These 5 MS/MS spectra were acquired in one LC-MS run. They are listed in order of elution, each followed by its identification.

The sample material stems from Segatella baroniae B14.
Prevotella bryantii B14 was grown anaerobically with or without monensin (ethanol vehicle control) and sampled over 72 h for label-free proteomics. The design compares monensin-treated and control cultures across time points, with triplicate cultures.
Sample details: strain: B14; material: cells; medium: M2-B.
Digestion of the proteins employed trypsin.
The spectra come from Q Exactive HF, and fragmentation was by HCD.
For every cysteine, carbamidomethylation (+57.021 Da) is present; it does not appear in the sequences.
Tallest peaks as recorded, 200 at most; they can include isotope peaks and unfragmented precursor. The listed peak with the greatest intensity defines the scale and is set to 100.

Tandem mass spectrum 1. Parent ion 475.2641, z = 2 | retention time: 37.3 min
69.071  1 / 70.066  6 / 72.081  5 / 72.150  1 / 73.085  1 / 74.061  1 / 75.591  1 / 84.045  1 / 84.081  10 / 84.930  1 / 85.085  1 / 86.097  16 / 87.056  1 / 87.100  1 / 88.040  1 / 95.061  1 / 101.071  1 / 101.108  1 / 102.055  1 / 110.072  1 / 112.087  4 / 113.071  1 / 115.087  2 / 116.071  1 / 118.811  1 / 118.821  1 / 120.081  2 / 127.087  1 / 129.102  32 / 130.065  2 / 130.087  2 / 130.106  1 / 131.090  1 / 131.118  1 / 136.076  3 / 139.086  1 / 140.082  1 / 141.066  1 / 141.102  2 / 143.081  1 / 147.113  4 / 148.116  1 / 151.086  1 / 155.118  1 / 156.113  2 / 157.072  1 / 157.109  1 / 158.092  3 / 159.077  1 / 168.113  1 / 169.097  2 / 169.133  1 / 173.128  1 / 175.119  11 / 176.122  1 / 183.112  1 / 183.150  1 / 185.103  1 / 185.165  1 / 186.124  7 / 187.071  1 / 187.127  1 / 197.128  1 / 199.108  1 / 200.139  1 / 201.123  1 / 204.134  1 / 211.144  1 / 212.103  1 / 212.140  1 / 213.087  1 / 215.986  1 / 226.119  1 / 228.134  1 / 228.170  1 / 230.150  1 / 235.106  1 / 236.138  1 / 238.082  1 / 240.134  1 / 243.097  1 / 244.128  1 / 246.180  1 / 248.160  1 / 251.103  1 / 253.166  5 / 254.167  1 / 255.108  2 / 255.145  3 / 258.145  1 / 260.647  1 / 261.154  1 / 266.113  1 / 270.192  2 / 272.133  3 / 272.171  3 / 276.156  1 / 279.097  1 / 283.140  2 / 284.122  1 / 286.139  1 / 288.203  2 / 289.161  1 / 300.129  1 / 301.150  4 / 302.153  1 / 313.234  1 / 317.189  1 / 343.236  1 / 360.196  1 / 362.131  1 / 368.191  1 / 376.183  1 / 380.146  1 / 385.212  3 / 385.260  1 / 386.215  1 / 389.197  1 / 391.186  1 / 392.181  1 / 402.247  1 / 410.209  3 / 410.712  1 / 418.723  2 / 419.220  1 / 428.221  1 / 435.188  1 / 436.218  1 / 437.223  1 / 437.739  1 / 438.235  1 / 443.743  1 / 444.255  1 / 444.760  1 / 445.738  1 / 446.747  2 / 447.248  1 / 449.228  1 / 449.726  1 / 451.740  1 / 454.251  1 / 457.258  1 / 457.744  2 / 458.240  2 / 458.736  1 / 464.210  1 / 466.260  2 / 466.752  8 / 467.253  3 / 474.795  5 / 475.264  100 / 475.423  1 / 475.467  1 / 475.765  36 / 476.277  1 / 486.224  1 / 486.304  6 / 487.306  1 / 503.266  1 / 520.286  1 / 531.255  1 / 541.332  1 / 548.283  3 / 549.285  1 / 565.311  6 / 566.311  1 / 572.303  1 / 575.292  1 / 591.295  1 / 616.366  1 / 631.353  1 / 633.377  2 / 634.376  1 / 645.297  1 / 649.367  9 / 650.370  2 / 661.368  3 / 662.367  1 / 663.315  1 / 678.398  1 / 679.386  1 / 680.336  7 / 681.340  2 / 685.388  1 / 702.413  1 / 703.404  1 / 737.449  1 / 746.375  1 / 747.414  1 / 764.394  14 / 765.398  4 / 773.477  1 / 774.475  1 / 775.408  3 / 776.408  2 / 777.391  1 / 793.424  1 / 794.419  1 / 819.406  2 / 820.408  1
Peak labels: 175.119 y1 +R, 289.161 y2 +N, 402.247 y3 +L, 565.311 y4 +Y, 680.336 y5 +D, 418.723 y6^2 +R, 270.192 b2 +LR, 548.283 b4 +DY, 661.368 b5 +L, 775.408 b6 +N, 157.109 y1-H2O, 158.092 y1-NH3, 272.133 y2-NH3, 663.315 y5-NH3, 819.406 y6-NH3, 410.209 y6-NH3^2, 253.166 b2-NH3, 368.191 b3-NH3, 531.255 b4-NH3, 520.286 a4, 633.377 a5, 747.414 a6, 466.260 precursor-H2O^2, 466.752 precursor-NH3^2, 475.264 precursor^2, 392.181 DYL internal, 86.097 Imm-L/I, 87.056 Imm-N, 88.040 Imm-D, 112.087 Imm-R-NH3, 136.076 Imm-Y, 87.100 Imm-L/I iso1, 176.122 y1 iso1, 254.167 b2-NH3 iso1, 410.712 y6-NH3^2 iso1, 467.253 precursor-NH3^2 iso1, 475.765 precursor^2 iso1, 549.285 b4 iso1, 566.311 y4 iso1, 634.376 a5 iso1, 662.367 b5 iso1, 681.340 y5 iso1, 776.408 b6 iso1, 820.408 y6-NH3 iso1
Peptide: LRDYLNR
Confidence: almost certain, 99%
Alternative assignments: none close
Chemical formula: C41H68N14O12
Calculated monoisotopic mass: 948.5141 Da
Error: -0.5 ppm
Matched intensity: 53%
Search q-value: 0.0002
Organism: Segatella baroniae
Measured neutral mass: 948.514 Da

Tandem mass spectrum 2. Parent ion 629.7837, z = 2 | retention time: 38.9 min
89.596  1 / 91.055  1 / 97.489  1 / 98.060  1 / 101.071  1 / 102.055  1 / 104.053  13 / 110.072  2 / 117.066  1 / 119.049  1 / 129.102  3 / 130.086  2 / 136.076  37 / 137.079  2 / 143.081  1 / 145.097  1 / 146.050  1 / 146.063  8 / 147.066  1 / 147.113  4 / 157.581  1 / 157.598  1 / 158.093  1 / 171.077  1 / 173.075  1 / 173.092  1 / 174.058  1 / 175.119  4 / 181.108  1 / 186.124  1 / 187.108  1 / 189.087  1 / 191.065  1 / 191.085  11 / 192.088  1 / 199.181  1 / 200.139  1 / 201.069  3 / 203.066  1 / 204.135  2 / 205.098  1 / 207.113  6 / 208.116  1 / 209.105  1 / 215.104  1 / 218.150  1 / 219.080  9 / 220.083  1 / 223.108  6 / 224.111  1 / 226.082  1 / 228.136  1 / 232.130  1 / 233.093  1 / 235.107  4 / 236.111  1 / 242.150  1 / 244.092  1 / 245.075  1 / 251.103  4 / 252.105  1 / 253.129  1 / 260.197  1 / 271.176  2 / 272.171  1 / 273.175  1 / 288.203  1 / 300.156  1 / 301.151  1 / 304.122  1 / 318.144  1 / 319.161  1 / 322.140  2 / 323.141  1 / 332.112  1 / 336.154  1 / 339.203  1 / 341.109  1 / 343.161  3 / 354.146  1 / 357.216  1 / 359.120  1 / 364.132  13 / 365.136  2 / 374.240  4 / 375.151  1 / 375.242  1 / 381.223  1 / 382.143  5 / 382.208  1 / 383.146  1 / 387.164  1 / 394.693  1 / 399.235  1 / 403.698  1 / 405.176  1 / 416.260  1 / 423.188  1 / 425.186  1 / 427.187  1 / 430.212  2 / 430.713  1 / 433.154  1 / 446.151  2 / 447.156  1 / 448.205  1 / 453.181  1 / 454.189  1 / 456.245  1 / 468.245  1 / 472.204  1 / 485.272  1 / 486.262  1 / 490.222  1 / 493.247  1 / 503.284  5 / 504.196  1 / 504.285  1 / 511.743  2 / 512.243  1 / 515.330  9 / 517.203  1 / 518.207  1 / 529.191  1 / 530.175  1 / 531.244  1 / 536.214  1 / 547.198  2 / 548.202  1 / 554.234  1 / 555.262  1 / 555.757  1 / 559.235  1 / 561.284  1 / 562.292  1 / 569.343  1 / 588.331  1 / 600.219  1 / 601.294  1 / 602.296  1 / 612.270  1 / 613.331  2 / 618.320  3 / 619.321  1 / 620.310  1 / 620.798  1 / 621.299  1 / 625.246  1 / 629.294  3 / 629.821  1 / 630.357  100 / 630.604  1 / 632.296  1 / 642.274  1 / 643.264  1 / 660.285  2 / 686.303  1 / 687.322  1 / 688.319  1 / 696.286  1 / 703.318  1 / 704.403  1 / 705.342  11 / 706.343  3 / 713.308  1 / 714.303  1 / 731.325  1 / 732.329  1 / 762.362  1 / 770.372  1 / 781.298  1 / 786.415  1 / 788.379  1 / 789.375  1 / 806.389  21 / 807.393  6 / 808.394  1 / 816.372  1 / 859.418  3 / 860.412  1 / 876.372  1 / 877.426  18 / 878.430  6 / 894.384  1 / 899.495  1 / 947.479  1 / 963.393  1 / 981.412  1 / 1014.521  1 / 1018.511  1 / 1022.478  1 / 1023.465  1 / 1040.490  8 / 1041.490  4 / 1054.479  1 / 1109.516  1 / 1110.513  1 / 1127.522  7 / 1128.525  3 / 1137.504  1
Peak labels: 147.113 y1 +K, 260.197 y2 +I, 374.240 y3 +N, 503.284 y4 +E, 705.342 y6 +SD, 806.389 y7 +T, 403.698 y7^2, 877.426 y8 +A, 1040.490 y9 +Y, 1127.522 y10 +S, 219.080 b2 +MS, 382.143 b3 +Y, 453.181 b4 +A, 554.234 b5 +T, 129.102 y1-H2O, 130.086 y1-NH3, 357.216 y3-NH3, 485.272 y4-H2O, 688.319 y6-NH3, 788.379 y7-H2O, 394.693 y7-H2O^2, 859.418 y8-H2O, 430.212 y8-H2O^2, 1022.478 y9-H2O, 1023.465 y9-NH3, 511.743 y9-H2O^2, 1109.516 y10-H2O, 555.262 y10-H2O^2, 201.069 b2-H2O, 364.132 b3-H2O, 536.214 b5-H2O, 191.085 a2, 354.146 a3, 425.186 a4, 145.097 AT-CO internal, 171.077 TS-H2O internal, 173.092 AT internal, 189.087 TS internal, 200.139 NI-CO internal, 203.066 SD internal, 207.113 YA-CO internal, 223.108 SY-CO internal, 226.082 EN-H2O internal, 228.136 NI internal, 233.093 SY-H2O internal, 235.107 YA internal, 244.092 EN internal, 245.075 DE internal, 251.103 SY internal, 318.144 YAT-H2O internal, 322.140 SYA internal, 332.112 SDE internal, 336.154 YAT internal, 341.109 DEN-H2O internal, 359.120 DEN internal, 375.151 ATSD internal, 423.188 SYAT internal, 433.154 TSDE internal, 446.151 SDEN internal, 472.204 DENI internal, 102.055 Imm-E, 104.053 Imm-M, 136.076 Imm-Y, 137.079 Imm-Y iso1, 192.088 a2 iso1, 208.116 YA-CO internal iso1, 220.083 b2 iso1, 224.111 SY-CO internal iso1, 236.111 YA internal iso1, 252.105 SY internal iso1, 323.141 SYA internal iso1, 365.136 b3-H2O iso1, 375.242 y3 iso1, 383.146 b3 iso1, 430.713 y8-H2O^2 iso1, 447.156 SDEN internal iso1, 454.189 b4 iso1, 504.285 y4 iso1, 512.243 y9-H2O^2 iso1, 706.343 y6 iso1, 807.393 y7 iso1, 808.394 y7 iso2, 878.430 y8 iso1, 1041.490 y9 iso1, 1110.513 y10-H2O iso1, 1128.525 y10 iso1
Peptide: MSYATSDENIK
Confidence: almost certain, 99%
Alternative assignments: none close
Chemical formula: C52H83N13O21S
Calculated monoisotopic mass: 1257.5547 Da
Error: -1.5 ppm
Matched intensity: 57%
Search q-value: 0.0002
Organism: Segatella baroniae
Measured neutral mass: 1257.553 Da

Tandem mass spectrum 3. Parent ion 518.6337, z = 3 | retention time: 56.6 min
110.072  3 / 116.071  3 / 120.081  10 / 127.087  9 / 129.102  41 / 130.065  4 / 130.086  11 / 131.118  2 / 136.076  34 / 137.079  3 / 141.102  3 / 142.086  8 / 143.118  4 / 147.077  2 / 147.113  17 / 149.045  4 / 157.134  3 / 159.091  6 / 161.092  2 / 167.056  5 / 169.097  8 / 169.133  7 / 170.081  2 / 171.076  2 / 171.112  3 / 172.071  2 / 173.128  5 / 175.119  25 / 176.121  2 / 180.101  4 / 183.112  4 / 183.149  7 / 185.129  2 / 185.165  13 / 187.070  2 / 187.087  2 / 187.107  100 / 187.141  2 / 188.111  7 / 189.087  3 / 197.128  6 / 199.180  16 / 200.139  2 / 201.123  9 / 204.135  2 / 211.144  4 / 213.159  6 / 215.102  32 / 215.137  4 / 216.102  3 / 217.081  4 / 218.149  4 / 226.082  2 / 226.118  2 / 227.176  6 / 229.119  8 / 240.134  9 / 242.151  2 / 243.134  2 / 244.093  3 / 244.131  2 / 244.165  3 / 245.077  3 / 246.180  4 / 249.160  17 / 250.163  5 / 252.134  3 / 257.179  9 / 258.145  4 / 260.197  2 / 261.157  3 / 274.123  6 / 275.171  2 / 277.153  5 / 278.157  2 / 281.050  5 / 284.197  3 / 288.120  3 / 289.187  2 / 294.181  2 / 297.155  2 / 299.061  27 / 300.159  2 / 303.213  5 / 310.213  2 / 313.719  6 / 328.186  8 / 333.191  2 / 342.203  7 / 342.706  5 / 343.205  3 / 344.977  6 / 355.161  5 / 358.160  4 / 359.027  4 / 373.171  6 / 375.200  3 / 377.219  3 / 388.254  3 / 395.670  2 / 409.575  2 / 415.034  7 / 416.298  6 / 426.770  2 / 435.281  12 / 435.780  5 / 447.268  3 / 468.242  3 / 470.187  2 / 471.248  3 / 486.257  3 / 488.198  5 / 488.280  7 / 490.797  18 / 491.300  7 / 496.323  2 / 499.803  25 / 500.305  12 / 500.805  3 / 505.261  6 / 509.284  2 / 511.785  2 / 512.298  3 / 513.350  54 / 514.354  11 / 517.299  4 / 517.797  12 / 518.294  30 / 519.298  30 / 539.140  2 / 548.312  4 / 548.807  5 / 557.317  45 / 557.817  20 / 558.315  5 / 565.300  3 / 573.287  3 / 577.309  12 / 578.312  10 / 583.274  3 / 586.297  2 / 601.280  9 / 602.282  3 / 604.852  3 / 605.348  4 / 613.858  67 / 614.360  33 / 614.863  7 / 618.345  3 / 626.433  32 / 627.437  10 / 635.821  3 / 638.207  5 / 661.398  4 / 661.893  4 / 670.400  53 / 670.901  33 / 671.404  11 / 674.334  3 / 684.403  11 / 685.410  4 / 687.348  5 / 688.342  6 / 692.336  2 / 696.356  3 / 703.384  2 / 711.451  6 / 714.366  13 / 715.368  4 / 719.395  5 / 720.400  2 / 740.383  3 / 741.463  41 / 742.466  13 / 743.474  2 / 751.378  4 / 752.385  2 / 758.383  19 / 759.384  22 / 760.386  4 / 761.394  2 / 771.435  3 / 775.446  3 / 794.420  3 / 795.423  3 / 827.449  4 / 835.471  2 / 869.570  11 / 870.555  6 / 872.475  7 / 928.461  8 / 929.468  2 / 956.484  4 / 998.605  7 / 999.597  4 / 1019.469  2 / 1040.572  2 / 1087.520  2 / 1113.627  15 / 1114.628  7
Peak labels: 175.119 y1 +R, 303.213 y2 +K, 416.298 y3 +I, 513.350 y4 +P, 257.179 y4^2, 626.433 y5 +L, 313.719 y5^2, 741.463 y6 +D, 435.281 y7^2 +K, 998.605 y8 +E, 499.803 y8^2, 1113.627 y9 +D, 557.317 y9^2, 613.858 y10^2 +L, 409.575 y10^3, 670.400 y11^2 +I, 447.268 y11^3, 215.102 b2 +DV, 328.186 b3 +I, 928.461 b8, 200.139 y3-NH3^2, 496.323 y4-NH3, 426.770 y7-NH3^2, 490.797 y8-H2O^2, 548.312 y9-H2O^2, 548.807 y9-NH3^2, 604.852 y10-H2O^2, 605.348 y10-NH3^2, 661.398 y11-H2O^2, 187.107 a2, 183.149 LP-CO internal, 185.165 VI-CO internal, 199.180 IL-CO internal, 201.123 LD-CO internal, 211.144 LP internal, 213.159 VI internal, 217.081 DE-CO internal, 227.176 IL internal, 229.119 LD internal, 240.134 EK-H2O internal, 244.131 KD internal, 245.077 DE internal, 258.145 EK internal, 342.203 ILD internal, 355.161 DEK-H2O internal, 358.160 LDE internal, 373.171 DEK internal, 486.257 LDEK internal, 488.198 DEKD internal, 176.121 y1 iso1, 188.111 a2 iso1, 343.205 ILD internal iso1, 435.780 y7^2 iso1, 491.300 y8-H2O^2 iso1, 500.305 y8^2 iso1, 500.805 y8^2 iso2, 514.354 y4 iso1, 557.817 y9^2 iso1, 558.315 y9^2 iso2, 614.360 y10^2 iso1, 614.863 y10^2 iso2, 627.437 y5 iso1, 661.893 y11-H2O^2 iso1, 670.901 y11^2 iso1, 671.404 y11^2 iso2, 742.466 y6 iso1, 743.474 y6 iso2, 929.468 b8 iso1, 1114.628 y9 iso1
Peptide: DVILDEKDLPIKR
Confidence: almost certain, 99%
Alternative assignments: none close
Chemical formula: C69H120N18O22
Calculated monoisotopic mass: 1552.8825 Da
Error: -2.0 ppm
Matched intensity: 56%
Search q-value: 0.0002
Organism: Segatella baroniae
Measured neutral mass: 1552.879 Da

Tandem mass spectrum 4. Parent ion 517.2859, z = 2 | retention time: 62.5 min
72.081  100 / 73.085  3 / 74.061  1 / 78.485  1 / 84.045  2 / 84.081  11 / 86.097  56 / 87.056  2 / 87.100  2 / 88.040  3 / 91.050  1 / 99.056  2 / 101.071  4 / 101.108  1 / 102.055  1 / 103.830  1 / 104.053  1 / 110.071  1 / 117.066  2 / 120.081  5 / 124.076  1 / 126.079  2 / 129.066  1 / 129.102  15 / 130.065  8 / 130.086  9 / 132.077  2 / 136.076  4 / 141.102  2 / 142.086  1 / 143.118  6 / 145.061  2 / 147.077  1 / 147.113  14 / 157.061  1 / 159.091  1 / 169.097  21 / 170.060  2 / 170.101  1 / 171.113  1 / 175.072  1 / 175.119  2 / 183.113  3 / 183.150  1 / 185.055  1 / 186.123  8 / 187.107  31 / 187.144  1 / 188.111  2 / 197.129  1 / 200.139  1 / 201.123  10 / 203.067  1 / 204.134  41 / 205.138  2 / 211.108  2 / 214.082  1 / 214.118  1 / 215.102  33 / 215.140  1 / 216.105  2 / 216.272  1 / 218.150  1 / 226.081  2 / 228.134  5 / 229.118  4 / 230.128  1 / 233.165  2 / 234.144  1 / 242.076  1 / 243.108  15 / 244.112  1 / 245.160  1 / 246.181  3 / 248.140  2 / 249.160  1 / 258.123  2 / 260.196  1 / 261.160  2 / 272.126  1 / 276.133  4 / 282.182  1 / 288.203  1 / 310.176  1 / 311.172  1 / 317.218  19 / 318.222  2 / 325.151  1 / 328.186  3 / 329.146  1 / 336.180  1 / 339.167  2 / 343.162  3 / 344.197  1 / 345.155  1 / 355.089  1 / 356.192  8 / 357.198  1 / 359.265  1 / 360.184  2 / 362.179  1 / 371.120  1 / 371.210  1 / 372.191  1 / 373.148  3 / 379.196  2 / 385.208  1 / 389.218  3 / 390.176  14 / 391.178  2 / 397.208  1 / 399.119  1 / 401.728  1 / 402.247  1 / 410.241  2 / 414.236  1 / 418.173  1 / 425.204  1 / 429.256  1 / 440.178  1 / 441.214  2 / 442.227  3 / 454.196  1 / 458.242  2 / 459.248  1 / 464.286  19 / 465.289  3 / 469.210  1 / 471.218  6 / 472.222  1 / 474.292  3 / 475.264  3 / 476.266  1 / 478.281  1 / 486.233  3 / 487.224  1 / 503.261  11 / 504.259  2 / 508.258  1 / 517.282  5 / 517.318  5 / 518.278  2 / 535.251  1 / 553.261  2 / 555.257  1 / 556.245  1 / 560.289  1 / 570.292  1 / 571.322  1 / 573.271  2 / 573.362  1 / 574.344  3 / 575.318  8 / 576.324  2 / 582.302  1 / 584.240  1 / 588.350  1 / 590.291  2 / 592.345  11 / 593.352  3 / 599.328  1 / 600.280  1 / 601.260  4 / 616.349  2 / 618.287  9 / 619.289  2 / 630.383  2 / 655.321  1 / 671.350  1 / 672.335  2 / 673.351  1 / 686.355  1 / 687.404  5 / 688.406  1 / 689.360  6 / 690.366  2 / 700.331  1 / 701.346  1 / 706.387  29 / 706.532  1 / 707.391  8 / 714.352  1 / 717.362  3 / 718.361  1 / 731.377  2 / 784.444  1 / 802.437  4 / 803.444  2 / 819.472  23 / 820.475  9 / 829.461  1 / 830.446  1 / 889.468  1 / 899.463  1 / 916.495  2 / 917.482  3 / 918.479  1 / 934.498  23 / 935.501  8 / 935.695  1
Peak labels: 147.113 y1 +K, 204.134 y2 +G, 317.218 y3 +I, 464.286 y4 +F, 592.345 y5 +Q, 706.387 y6 +N, 819.472 y7 +L, 410.241 y7^2, 934.498 y8 +D, 215.102 b2 +VD, 328.186 b3 +L, 442.227 b4 +N, 570.292 b5 +Q, 717.362 b6 +F, 830.446 b7 +I, 129.102 y1-H2O, 130.086 y1-NH3, 186.123 y2-H2O, 575.318 y5-NH3, 689.360 y6-NH3, 802.437 y7-NH3, 401.728 y7-NH3^2, 916.495 y8-H2O, 310.176 b3-H2O, 425.204 b4-NH3, 553.261 b5-NH3, 700.331 b6-NH3, 187.107 a2, 414.236 a4, 143.118 IG-CO internal, 171.113 IG internal, 200.139 LN-CO internal, 201.123 DL-CO internal, 228.134 LN internal, 229.118 DL internal, 233.165 FI-CO internal, 243.108 NQ internal, 248.140 QF-CO internal, 261.160 FI internal, 276.133 QF internal, 343.162 DLN internal, 356.192 LNQ internal, 389.218 QFI internal, 390.176 NQF internal, 471.218 DLNQ internal, 503.261 LNQF internal, 72.081 Imm-V, 84.045 Imm-Q-NH3, 84.081 Imm-K-NH3, 86.097 Imm-L/I, 87.056 Imm-N, 88.040 Imm-D, 101.071 Imm-Q, 101.108 Imm-K, 120.081 Imm-F, 73.085 Imm-V iso1, 87.100 Imm-L/I iso1, 188.111 a2 iso1, 205.138 y2 iso1, 216.105 b2 iso1, 244.112 NQ internal iso1, 318.222 y3 iso1, 357.198 LNQ internal iso1, 391.178 NQF internal iso1, 465.289 y4 iso1, 472.222 DLNQ internal iso1, 576.324 y5-NH3 iso1, 593.352 y5 iso1, 690.366 y6-NH3 iso1, 707.391 y6 iso1, 718.361 b6 iso1, 803.444 y7-NH3 iso1, 820.475 y7 iso1, 935.501 y8 iso1
Peptide: VDLNQFIGK
Confidence: almost certain, 99%
Alternative assignments: none close
Chemical formula: C47H76N12O14
Calculated monoisotopic mass: 1032.5604 Da
Error: -3.0 ppm
Matched intensity: 75%
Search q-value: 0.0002
Organism: Segatella baroniae
Measured neutral mass: 1032.557 Da

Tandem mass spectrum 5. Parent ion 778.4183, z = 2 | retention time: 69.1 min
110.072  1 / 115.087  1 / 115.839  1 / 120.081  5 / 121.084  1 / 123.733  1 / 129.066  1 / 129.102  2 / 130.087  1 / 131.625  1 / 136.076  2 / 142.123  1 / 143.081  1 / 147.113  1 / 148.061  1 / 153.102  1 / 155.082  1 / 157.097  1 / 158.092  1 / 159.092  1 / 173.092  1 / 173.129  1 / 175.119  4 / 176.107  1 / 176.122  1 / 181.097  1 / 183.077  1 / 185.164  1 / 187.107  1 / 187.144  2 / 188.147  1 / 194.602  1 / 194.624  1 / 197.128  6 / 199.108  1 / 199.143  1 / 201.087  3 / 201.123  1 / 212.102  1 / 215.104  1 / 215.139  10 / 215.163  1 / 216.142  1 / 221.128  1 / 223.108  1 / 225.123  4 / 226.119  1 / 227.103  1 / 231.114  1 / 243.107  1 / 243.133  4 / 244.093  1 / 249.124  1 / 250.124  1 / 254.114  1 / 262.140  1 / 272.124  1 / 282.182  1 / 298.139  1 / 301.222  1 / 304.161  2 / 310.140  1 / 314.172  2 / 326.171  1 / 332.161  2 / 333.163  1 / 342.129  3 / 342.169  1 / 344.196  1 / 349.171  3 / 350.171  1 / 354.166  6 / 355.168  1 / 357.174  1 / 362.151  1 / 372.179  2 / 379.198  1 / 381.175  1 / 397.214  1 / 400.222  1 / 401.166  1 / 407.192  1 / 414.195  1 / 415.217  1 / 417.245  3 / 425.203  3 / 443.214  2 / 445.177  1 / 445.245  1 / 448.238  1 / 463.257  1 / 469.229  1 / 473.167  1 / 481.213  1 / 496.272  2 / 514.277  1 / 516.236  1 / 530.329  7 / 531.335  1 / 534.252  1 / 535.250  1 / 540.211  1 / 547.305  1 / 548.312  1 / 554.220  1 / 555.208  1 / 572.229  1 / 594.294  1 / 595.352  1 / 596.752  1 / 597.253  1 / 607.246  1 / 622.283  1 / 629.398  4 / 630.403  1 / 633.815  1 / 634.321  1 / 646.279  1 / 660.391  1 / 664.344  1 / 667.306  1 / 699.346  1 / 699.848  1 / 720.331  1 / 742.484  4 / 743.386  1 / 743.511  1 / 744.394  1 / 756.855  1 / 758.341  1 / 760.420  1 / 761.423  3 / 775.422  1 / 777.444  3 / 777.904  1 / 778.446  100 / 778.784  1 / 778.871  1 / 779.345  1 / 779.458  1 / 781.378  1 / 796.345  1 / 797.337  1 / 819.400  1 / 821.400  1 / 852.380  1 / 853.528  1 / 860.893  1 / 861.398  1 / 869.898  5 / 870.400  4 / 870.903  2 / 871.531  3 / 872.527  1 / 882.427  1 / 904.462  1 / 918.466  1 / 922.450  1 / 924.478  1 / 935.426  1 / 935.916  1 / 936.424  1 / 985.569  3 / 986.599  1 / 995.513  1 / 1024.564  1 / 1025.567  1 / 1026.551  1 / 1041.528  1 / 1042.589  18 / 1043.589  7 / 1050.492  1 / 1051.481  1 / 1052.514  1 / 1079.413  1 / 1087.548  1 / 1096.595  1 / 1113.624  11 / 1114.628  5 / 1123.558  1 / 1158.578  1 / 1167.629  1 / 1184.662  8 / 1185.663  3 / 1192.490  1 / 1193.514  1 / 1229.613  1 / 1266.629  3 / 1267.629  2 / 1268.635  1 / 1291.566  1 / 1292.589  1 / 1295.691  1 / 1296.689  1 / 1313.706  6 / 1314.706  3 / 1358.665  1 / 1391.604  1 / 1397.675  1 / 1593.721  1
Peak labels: 175.119 y1 +R, 304.161 y2 +E, 417.245 y3 +L, 530.329 y4 +L, 629.398 y5 +V, 742.484 y6 +L, 871.531 y7 +E, 985.569 y8 +N, 1042.589 y9 +G, 1113.624 y10 +A, 1184.662 y11 +A, 1313.706 y12 +E, 243.133 b2 +EI, 372.179 b3 +E, 443.214 b4 +A, 158.092 y1-NH3, 400.222 y3-NH3, 1025.567 y9-NH3, 1096.595 y10-NH3, 1167.629 y11-NH3, 1295.691 y12-H2O, 225.123 b2-H2O, 354.166 b3-H2O, 425.203 b4-H2O, 667.306 b7-H2O, 796.345 b8-H2O, 797.337 b8-NH3, 215.139 a2, 415.217 a4, 115.087 AA-CO internal, 129.066 AG internal, 143.081 AA internal, 173.092 EA-CO internal, 183.077 EA-H2O internal, 201.087 EA internal, 243.107 AGN internal, 244.093 NE internal, 254.114 EAA-H2O internal, 272.124 EAA internal, 314.172 IEA internal, 357.174 NEL internal, 414.195 GNEL internal, 176.122 y1 iso1, 216.142 a2 iso1, 355.168 b3-H2O iso1, 531.335 y4 iso1, 630.403 y5 iso1, 872.527 y7 iso1, 1043.589 y9 iso1, 1114.628 y10 iso1, 1185.663 y11 iso1, 1296.689 y12-H2O iso1, 1314.706 y12 iso1
Peptide: EIEAAGNELVLLER
Confidence: almost certain, 99%
Alternative assignments: none close
Chemical formula: C67H114N18O24
Calculated monoisotopic mass: 1554.8253 Da
Error: -2.1 ppm
Matched intensity: 39%
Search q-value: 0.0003
Organism: Segatella baroniae
Measured neutral mass: 1554.822 Da